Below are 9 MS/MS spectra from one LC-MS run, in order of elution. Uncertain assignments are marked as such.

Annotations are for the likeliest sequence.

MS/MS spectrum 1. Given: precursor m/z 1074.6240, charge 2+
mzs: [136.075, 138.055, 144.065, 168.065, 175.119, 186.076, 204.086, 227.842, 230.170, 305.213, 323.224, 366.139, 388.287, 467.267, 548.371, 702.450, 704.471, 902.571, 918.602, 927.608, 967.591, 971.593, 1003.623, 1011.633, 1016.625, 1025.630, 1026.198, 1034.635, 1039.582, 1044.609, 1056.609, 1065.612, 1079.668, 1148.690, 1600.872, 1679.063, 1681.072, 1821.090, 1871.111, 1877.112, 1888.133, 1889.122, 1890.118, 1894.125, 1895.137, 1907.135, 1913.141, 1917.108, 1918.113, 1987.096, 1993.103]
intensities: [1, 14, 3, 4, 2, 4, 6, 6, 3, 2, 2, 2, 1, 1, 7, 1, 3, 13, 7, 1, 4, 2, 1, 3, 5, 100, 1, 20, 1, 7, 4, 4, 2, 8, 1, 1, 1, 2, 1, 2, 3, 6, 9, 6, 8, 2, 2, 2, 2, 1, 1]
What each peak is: 548.37 is y2+ +PK(tmtpro), 704.47 is y3+ +R, 902.57 is y5+ +PT, 967.59 is y8++ +K(tmtpro)K(tmtpro)S(ph), 1079.67 is b4+, 1600.87 is b8+, 971.59 is y6-H3PO4+, 702.45 is y7-H3PO4++, 918.60 is y8-H3PO4++, 1148.69 is b5-H3PO4+, 1025.63 is prec-H3PO4++, 1065.61 is prec-H2O++, 305.21 is tag ion
Proposed peptide: (ac)-GDK(tmtpro)K(tmtpro)S(ph)PTRPK(tmtpro) - very high
Matched intensity: 51%
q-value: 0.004
Order not fixed by the main ion series: G1-D2, P6-T7, P9-K10

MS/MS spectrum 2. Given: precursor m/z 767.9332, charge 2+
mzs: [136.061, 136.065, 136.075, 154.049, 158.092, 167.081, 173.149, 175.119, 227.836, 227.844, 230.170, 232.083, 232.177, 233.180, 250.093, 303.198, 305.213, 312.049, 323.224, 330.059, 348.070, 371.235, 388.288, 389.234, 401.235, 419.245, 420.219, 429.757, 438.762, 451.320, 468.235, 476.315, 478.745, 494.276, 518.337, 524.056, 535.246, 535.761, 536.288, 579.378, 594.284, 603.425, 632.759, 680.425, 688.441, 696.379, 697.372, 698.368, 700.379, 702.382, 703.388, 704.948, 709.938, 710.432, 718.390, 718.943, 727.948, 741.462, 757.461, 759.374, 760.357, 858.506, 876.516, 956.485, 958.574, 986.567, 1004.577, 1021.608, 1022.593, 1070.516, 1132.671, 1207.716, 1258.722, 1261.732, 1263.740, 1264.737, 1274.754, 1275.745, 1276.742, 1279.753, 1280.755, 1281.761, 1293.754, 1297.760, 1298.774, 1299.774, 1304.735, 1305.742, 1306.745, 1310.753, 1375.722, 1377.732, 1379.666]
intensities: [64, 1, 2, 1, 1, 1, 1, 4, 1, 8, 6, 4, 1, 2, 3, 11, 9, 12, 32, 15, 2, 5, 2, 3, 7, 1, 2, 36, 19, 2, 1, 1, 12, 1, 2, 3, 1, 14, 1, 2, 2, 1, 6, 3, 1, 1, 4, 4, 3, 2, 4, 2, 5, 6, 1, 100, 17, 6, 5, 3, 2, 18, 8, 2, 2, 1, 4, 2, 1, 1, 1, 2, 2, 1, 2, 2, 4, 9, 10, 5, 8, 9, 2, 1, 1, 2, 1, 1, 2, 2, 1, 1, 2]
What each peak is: 451.32 is y1+ +K(tmtpro), 579.38 is y3+ +GA, 680.43 is y4+ +T, 518.34 is b2+ +(tmtpro)-GR, 688.44 is b4+ +LG, 956.49 is b6+ +S(ph)T, 478.75 is b6++, 757.46 is b5-H3PO4+, 858.51 is b6-H3PO4+, 429.76 is b6-H3PO4++, 986.57 is b8-H3PO4+, 603.43 is a3+, 718.94 is prec-H3PO4++, 305.21 is tag ion
Proposed peptide: (tmtpro)-GRLGS(ph)TGAK(tmtpro) - high
Matched intensity: 33%
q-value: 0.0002
Protein: DNA-binding protein SATB1 (SATB1, Q01826)
Order not fixed by the main ion series: G1-R2, L3-G4, G7-A8

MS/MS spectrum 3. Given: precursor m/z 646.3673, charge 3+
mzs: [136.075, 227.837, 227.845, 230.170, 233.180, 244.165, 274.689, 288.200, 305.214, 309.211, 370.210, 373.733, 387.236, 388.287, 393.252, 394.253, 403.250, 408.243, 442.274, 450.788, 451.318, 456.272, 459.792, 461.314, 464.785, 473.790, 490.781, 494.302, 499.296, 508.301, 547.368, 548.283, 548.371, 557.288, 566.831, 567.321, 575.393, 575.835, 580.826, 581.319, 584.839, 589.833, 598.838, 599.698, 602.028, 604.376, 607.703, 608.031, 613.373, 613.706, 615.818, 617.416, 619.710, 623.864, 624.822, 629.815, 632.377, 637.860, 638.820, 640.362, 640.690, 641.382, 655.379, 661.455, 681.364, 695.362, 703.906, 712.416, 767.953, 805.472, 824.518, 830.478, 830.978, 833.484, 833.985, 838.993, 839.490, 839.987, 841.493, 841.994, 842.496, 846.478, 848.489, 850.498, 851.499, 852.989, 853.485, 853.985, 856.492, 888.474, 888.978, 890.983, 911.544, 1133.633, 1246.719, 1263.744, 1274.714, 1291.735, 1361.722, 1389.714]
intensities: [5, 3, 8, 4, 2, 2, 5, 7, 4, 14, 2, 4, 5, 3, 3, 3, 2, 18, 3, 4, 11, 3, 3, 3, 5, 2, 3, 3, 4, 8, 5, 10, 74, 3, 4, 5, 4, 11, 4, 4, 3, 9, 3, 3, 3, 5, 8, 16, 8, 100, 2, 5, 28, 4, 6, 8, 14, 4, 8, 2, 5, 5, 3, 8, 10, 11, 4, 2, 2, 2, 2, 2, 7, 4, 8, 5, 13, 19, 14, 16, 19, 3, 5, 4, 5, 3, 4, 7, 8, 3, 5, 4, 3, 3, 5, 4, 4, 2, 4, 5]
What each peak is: 451.32 is y1+ +K(tmtpro), 548.37 is y2+ +P, 274.69 is y2++, 661.46 is y3+ +I, 824.52 is y4+ +Y, 911.54 is y5+ +S, 461.31 is b1+ +(tmtpro)-R, 617.42 is b2+ +R, 309.21 is b2++, 373.73 is b3++ +E, 557.29 is b6++ +S(ph)LS, 638.82 is b7++ +Y, 1389.71 is b8+ +I, 695.36 is b8++, 408.24 is b4-H3PO4++, 464.79 is b5-H3PO4++, 508.30 is b6-H3PO4++, 548.28 is b6-H2O++, 589.83 is b7-H3PO4++, 629.82 is b7-H2O++, 1291.74 is b8-H3PO4+, 1361.72 is a8+, 613.71 is prec-H3PO4+++, 640.36 is prec-H2O+++, 640.69 is prec-NH3+++, 136.08 is imm Y, 305.21 is tag ion
Proposed peptide: (tmtpro)-RRES(ph)LSYIPK(tmtpro) - very high
Matched intensity: 45%
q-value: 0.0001
Protein: Pleckstrin homology domain-containing family G member 3 (PLEKHG3, A1L390)
Order not fixed by the main ion series: S4-L5

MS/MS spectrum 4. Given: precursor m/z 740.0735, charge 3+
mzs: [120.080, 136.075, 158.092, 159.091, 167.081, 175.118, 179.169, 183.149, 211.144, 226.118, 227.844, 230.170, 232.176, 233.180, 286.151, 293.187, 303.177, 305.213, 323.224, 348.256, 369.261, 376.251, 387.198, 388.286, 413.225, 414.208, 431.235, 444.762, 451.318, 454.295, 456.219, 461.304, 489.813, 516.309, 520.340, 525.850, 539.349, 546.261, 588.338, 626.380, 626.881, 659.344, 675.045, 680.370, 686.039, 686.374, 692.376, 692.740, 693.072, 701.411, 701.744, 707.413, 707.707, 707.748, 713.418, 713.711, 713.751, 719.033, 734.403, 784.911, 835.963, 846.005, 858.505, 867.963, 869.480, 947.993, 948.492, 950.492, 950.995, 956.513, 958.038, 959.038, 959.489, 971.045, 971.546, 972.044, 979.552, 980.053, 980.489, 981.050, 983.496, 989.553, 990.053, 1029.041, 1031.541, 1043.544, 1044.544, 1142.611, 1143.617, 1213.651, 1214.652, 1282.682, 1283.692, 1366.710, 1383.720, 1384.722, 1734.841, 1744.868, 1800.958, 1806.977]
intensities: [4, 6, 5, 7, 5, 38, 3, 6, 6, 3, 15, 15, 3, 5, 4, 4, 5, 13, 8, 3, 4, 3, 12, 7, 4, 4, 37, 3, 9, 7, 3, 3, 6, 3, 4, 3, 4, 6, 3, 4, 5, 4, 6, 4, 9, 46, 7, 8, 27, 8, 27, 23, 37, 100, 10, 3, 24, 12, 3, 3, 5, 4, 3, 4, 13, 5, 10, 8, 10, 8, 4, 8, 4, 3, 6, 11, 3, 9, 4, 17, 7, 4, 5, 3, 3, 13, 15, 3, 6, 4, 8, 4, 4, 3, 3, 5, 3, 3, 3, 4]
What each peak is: 175.12 is y1+ +R, 303.18 is y2+ +Q, 431.24 is y3+ +Q, 546.26 is y4+ +D, 659.34 is y5+ +L, 869.48 is y7+ +PL, 956.51 is y8+ +S, 1043.54 is y9+ +S, 1142.61 is y10+ +V, 1213.65 is y11+ +A, 369.26 is b1++ +(tmtpro)-K(tmtpro), 588.34 is b5++, 158.09 is y1-NH3+, 286.15 is y2-NH3+, 413.23 is y3-H2O+, 414.21 is y3-NH3+, 1282.68 is y12-H3PO4+, 1383.72 is y13-H3PO4+, 454.30 is b3-H3PO4++, 489.81 is b4-H3PO4++, 539.35 is b5-H3PO4++, 626.38 is b7-H3PO4++, 707.41 is prec-H3PO4+++, 734.40 is prec-NH3+++, 305.21 is tag ion, 626.88 is b7-H3PO4++ 13C, 1044.54 is y9+ 13C, 1283.69 is y12-H3PO4+ 13C, 1384.72 is y13-H3PO4+ 13C
Proposed peptide: (tmtpro)-K(tmtpro)TS(ph)AVSSPLLDQQR - high or (tmtpro)-K(tmtpro)T(ph)SAVSSPLLDQQR - very low
Positional isomers that this scan does not fully resolve.
Matched intensity: 28%
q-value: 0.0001
Protein: Zinc finger CCCH domain-containing protein 13 (ZC3H13, Q5T200)
Order not fixed by the main ion series: T2-S3, P8-L9

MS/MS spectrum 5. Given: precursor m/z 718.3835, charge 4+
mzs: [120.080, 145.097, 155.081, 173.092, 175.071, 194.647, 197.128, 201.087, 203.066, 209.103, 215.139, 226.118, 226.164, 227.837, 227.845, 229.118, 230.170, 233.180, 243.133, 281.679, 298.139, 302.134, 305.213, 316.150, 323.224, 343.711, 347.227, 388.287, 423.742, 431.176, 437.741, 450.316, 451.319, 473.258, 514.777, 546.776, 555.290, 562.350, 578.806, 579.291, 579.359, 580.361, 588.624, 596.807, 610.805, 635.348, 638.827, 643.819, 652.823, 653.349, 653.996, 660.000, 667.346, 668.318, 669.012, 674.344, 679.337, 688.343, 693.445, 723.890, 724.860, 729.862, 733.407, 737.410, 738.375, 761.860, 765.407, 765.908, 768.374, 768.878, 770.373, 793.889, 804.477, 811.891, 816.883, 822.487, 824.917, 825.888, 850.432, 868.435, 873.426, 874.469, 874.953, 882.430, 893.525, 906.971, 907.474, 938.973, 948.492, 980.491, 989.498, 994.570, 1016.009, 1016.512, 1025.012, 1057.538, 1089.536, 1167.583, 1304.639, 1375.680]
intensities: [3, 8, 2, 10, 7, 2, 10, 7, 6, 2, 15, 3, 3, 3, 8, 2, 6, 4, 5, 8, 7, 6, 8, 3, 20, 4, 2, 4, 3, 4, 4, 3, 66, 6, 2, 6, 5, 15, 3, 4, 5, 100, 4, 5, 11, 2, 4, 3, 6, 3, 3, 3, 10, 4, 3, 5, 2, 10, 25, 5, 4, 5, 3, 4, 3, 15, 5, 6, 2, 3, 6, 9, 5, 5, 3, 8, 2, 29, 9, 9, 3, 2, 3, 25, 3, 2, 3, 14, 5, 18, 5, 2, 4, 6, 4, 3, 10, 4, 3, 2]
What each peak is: 451.32 is y1+ +K(tmtpro), 226.16 is y1++, 580.36 is y2+ +E, 693.45 is y3+ +I, 347.23 is y3++, 822.49 is y4+ +E, 893.53 is y5+ +A, 994.57 is y6+ +T, 1167.58 is b8+, 1304.64 is b9+ +H, 652.82 is b9++, 1375.68 is b10+ +A, 688.34 is b10++, 761.86 is b11++ +M(ox), 825.89 is b12++ +Q, 882.43 is b13++ +L, 938.97 is b14++ +L, 989.50 is b15++ +T, 1025.01 is b16++ +A, 1089.54 is b17++ +E, 562.35 is y2-H2O+, 281.68 is y2-H2O++, 804.48 is y4-H2O+, 643.82 is b9-H2O++, 679.34 is b10-H2O++, 816.88 is b12-H2O++, 873.43 is b13-H2O++, 980.49 is b15-H2O++, 1016.01 is b16-H2O++, 145.10 is internal TA-CO, 155.08 is internal TA-H2O, 173.09 is internal TA, 197.13 is internal LT-H2O, 201.09 is internal AE, 209.10 is internal HA, 215.14 is internal LT, 229.12 is internal LD, 243.13 is internal EI, 298.14 is internal SLD-H2O, 302.13 is internal TAE, 316.15 is internal SLD, 120.08 is imm F, 305.21 is tag ion, 1016.51 is b16-H2O++ 13C
Proposed peptide: (tmtpro)-DSLDPSFTHAM(ox)QLLTAEIEK(tmtpro) - very high
Matched intensity: 65%
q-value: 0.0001
Protein: KH domain-containing, RNA-binding, signal transduction-associated protein 1 (KHDRBS1, Q07666)
Order not fixed by the main ion series: D1-T8

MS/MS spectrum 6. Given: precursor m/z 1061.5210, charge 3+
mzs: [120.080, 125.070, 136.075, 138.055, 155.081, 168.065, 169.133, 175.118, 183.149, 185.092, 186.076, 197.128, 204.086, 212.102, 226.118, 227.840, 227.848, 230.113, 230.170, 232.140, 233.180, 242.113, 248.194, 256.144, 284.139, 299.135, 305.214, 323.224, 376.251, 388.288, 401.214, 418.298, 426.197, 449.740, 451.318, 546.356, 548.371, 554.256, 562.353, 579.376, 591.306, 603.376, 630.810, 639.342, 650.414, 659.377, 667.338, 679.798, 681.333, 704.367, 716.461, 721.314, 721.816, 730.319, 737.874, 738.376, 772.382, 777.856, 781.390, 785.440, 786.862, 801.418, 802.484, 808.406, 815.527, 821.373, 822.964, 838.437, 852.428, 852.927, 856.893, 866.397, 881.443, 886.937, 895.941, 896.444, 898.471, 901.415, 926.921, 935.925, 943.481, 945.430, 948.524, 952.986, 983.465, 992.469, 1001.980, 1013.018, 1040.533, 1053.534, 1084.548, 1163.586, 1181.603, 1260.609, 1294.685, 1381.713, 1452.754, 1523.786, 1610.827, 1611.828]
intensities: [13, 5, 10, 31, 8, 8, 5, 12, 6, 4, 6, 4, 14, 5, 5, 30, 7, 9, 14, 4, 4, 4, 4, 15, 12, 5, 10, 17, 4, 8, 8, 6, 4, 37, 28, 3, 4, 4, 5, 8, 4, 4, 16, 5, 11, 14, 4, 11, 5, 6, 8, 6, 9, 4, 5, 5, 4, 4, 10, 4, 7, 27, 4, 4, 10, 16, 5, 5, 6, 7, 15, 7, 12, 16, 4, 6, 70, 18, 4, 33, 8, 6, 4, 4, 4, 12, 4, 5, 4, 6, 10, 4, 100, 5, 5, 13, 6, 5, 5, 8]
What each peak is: 175.12 is y1+ +R, 232.14 is y2+ +G, 704.37 is y7+, 801.42 is y8+ +P, 401.21 is y8++, 898.47 is y9+ +P, 449.74 is y9++, 1084.55 is y10+ +W, 1181.60 is y11+ +P, 591.31 is y11++, 1294.69 is y12+ +L, 1381.71 is y13+ +S, 1452.75 is y14+ +A, 1523.79 is y15+ +A, 1610.83 is y16+ +S, 679.80 is b10++, 730.32 is b11++ +T, 786.86 is b12++ +L, 901.42 is b15++ +SAA, 881.44 is y9-NH3+, 1163.59 is y11-H2O+, 659.38 is b3-H2O+, 1260.61 is b10-H3PO4+, 630.81 is b10-H3PO4++, 681.33 is b11-H3PO4++, 721.31 is b11-H2O++, 737.87 is b12-H3PO4++, 777.86 is b12-H2O++, 781.39 is b13-H3PO4++, 821.37 is b13-H2O++, 856.89 is b14-H2O++, 852.43 is b15-H3PO4++, 895.94 is b16-H3PO4++, 935.93 is b16-H2O++, 992.47 is b17-H2O++, 155.08 is internal GP, 212.10 is internal SAA-H2O, 230.11 is internal SAA, 242.11 is internal SGP, 256.14 is internal PW-CO, 284.14 is internal PW, 299.14 is internal GSGP, 426.20 is internal PPGSS, 554.26 is internal PPGSSQ, 305.21 is tag ion, 721.82 is b11-H2O++ 13C, 738.38 is b12-H3PO4++ 13C, 852.93 is b15-H3PO4++ 13C, 896.44 is b16-H3PO4++ 13C, 1611.83 is y16+ 13C
Proposed peptide: (tmtpro)-RESGSGPS(ph)TDTLSAASLPWPPGSSQLGR - low or (tmtpro)-RESGSGPST(ph)DTLSAASLPWPPGSSQLGR - very low or (tmtpro)-RESGS(ph)GPSTDTLSAASLPWPPGSSQLGR - very low or (tmtpro)-RES(ph)GSGPSTDTLSAASLPWPPGSSQLGR - very low
Positional isomers that this scan does not fully resolve.
Protein: Kinase suppressor of Ras 1 (KSR1, Q8IVT5)

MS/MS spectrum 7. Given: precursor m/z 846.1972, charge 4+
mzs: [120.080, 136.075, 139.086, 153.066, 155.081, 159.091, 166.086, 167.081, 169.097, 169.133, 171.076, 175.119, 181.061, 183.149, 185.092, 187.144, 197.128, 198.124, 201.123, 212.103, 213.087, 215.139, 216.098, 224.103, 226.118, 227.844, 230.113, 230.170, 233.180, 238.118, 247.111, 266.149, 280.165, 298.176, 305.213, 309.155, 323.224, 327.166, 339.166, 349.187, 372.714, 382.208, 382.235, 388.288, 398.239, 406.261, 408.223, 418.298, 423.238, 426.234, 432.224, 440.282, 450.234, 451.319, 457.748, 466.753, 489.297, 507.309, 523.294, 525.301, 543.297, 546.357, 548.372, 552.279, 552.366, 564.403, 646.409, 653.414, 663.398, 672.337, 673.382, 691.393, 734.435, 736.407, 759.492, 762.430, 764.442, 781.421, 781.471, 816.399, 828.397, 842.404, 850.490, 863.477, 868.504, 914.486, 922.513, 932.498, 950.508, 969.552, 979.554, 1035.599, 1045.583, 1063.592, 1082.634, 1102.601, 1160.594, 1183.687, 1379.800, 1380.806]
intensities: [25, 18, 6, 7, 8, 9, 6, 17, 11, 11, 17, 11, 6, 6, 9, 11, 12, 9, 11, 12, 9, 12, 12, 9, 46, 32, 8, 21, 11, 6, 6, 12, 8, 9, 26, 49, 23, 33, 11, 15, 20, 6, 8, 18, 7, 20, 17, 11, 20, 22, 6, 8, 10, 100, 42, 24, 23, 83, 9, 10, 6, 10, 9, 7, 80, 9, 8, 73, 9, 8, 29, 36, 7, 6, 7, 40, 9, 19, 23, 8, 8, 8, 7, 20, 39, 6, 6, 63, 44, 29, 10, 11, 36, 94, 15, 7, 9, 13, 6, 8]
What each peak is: 451.32 is y1+ +K(tmtpro), 552.37 is y2+ +T, 653.41 is y3+ +T, 781.47 is y4+ +Q, 868.50 is y5+ +S, 969.55 is y6+ +T, 1082.63 is y7+ +L, 1183.69 is y8+ +T, 1379.80 is y10+ +PV, 406.26 is b1+ +(tmtpro)-T, 507.31 is b2+ +T, 691.39 is b4+ +PS, 762.43 is b5+ +A, 863.48 is b6+ +T, 950.51 is b7+ +S, 1063.59 is b8+ +L, 764.44 is y4-NH3+, 382.24 is y4-H2O++, 850.49 is y5-H2O+, 489.30 is b2-H2O+, 673.38 is b4-H2O+, 932.50 is b7-H2O+, 1045.58 is b8-H2O+, 663.40 is a4+, 734.44 is a5+, 922.51 is a7+, 1035.60 is a8+, 167.08 is internal PS-H2O, 169.13 is internal PV-CO, 185.09 is internal PS, 187.14 is internal TL-CO, 197.13 is internal PV, 198.12 is internal PQ-CO, 201.12 is internal SL, 212.10 is internal QT-H2O, 215.14 is internal TL, 216.10 is internal SQ, 226.12 is internal PQ, 230.11 is internal QT, 247.11 is internal VM(ox), 280.17 is internal SLP-H2O, 298.18 is internal SLP, 309.16 is internal PQT-H2O, 327.17 is internal PQT, 426.23 is internal SLPQ, 525.30 is internal PQTVV, 672.34 is internal PQTVVM(ox), 305.21 is tag ion, 1380.81 is y10+ 13C
Proposed peptide: (tmtpro)-TTPSATSLPQTVVM(ox)TS(ph)PVTLTSQTTK(tmtpro) - low or (tmtpro)-TTPSATSLPQT(ph)VVM(ox)TSPVTLTSQTTK(tmtpro) - very low or (tmtpro)-TTPSATSLPQTVVM(ox)T(ph)SPVTLTSQTTK(tmtpro) - very low
Positional isomers that this scan does not fully resolve.
Protein: Cyclic AMP-dependent transcription factor ATF-1 (ATF1, P18846)

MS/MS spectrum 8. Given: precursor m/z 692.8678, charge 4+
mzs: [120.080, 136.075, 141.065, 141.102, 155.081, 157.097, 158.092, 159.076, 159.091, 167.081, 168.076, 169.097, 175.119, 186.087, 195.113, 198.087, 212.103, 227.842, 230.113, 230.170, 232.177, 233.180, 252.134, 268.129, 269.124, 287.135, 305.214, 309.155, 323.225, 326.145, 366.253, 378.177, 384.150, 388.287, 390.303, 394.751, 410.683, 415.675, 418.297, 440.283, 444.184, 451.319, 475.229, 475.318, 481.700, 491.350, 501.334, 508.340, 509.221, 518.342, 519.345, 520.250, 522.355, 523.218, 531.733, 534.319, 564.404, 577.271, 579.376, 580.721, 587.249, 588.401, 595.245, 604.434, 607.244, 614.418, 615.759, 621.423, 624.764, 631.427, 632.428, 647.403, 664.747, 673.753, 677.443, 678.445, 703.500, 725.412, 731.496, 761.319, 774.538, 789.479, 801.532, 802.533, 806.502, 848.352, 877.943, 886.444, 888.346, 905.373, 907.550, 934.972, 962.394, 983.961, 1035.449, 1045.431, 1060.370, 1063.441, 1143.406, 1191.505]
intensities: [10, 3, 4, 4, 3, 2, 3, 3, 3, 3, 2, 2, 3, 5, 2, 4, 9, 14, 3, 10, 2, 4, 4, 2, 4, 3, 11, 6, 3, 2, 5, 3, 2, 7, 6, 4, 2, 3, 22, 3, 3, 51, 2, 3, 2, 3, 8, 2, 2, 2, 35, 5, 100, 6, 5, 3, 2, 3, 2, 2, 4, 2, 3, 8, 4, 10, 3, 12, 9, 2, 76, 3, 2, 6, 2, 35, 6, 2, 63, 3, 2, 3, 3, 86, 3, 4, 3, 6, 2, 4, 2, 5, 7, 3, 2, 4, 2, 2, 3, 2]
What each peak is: 451.32 is y1+ +K(tmtpro), 522.36 is y2+ +A, 621.42 is y3+ +V, 678.45 is y4+ +G, 806.50 is y5+ +Q, 907.55 is y6+ +T, 983.96 is y18++, 418.30 is b1+ +(tmtpro)-L, 519.35 is b2+ +T, 632.43 is b3+ +L, 731.50 is b4+ +V, 802.53 is b5+ +A, 789.48 is y5-NH3+, 886.44 is y17-H3PO4++, 934.97 is y18-H3PO4++, 501.33 is b2-H2O+, 614.42 is b3-H2O+, 390.30 is a1+, 491.35 is a2+, 604.43 is a3+, 703.50 is a4+, 774.54 is a5+, 141.07 is internal GT-H2O, 141.10 is internal AP-CO, 155.08 is internal PG, 157.10 is internal GV, 158.09 is internal QG-CO, 159.08 is internal GT, 169.10 is internal AP, 186.09 is internal QG, 195.11 is internal PP, 212.10 is internal PN, 230.11 is internal TQ, 252.13 is internal PPG, 269.12 is internal GPN, 287.14 is internal GTQ, 309.16 is internal PPGG, 326.15 is internal GGPN, 384.15 is internal PNGD, 520.25 is internal PPGGPN, 305.21 is tag ion
Proposed peptide: (tmtpro)-LTLVAPPGGPNGDS(ph)SGGTQGVAK(tmtpro) - low or (tmtpro)-LTLVAPPGGPNGDSS(ph)GGTQGVAK(tmtpro) - low
Positional isomers that this scan does not fully resolve.
Protein: Ubinuclein-1 (UBN1, Q9NPG3)

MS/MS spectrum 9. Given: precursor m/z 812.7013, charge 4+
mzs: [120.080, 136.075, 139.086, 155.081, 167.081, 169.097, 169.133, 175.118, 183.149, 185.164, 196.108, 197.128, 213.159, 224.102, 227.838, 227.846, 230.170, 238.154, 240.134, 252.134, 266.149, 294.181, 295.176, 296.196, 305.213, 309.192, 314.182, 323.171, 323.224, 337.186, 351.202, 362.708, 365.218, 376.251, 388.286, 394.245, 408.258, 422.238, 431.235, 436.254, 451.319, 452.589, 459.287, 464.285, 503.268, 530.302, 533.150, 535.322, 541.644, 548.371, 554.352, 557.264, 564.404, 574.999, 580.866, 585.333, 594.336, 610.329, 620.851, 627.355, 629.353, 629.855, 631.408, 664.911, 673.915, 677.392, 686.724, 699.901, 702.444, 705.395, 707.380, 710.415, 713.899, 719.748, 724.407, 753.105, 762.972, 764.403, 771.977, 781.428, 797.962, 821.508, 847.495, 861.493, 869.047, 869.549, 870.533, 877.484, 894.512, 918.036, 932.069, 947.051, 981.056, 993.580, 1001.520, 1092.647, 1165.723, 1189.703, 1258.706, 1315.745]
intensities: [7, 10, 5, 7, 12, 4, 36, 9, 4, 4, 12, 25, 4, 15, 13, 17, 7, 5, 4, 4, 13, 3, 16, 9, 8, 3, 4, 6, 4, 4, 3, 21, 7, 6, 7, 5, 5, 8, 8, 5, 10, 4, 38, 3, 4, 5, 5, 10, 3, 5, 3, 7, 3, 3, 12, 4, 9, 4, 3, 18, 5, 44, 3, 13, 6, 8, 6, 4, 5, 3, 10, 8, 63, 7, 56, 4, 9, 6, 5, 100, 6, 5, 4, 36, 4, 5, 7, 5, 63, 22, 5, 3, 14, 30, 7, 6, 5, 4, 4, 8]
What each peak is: 175.12 is y1+ +R, 431.24 is y4+ +GQA, 530.30 is y5+ +V, 627.36 is y6+ +P, 314.18 is y6++, 724.41 is y7+ +P, 362.71 is y7++, 781.43 is y8+ +G, 894.51 is y9+ +L, 993.58 is y10+ +V, 1092.65 is y11+ +V, 1189.70 is y12+ +P, 376.25 is b1+ +(tmtpro)-A, 557.26 is b2+ +T(ph), 594.34 is b5++ +PTK(tmtpro), 1258.71 is b6+ +A, 629.86 is b6++, 713.90 is b8++ +PA, 861.49 is b11++ +PVV, 918.04 is b12++ +L, 610.33 is y6-NH3+, 764.40 is y8-NH3+, 877.48 is y9-NH3+, 1315.75 is y14-H3PO4+, 459.29 is b2-H3PO4+, 585.33 is b5-H2O++, 580.87 is b6-H3PO4++, 620.85 is b6-H2O++, 664.91 is b8-H3PO4++, 762.97 is b10-H3PO4++, 869.05 is b12-H3PO4++, 981.06 is b14-H3PO4++, 155.08 is internal GP, 169.10 is internal AP, 169.13 is internal PV-CO, 185.16 is internal VL-CO, 197.13 is internal PV, 213.16 is internal VL, 240.13 is internal APA, 252.13 is internal GPP, 266.15 is internal PAP, 294.18 is internal PPV, 296.20 is internal PVV, 337.19 is internal APAP, 351.20 is internal GPPV, 365.22 is internal PAPV, 464.29 is internal PAPVV, 631.41 is internal PTK(tmtpro), 702.44 is internal PTK(tmtpro)A, 870.53 is internal PTK(tmtpro)APA, 305.21 is tag ion, 869.55 is b12-H3PO4++ 13C
Proposed peptide: (tmtpro)-AT(ph)PTK(tmtpro)APAPVVLGS(ph)PVVLGPPVGQAR - very high
Matched intensity: 71%
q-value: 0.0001
Protein: Zinc finger protein 574 (ZNF574, Q6ZN55)
Order not fixed by the main ion series: P3-K5, P7-A8, P9-V11, G13-S14, G23-A25

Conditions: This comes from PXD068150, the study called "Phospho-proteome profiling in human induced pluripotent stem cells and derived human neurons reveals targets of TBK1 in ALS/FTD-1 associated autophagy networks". The sample originates from Homo sapiens. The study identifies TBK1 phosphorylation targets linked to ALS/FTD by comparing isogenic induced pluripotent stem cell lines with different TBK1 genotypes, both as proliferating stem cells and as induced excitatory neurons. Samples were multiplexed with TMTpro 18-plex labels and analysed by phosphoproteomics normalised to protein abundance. Conditions of this sample: method: TMTpro 18-plex, Orbitrap HCD MS2. The peptides result from digestion with trypsin. Ion dissociation was performed by HCD.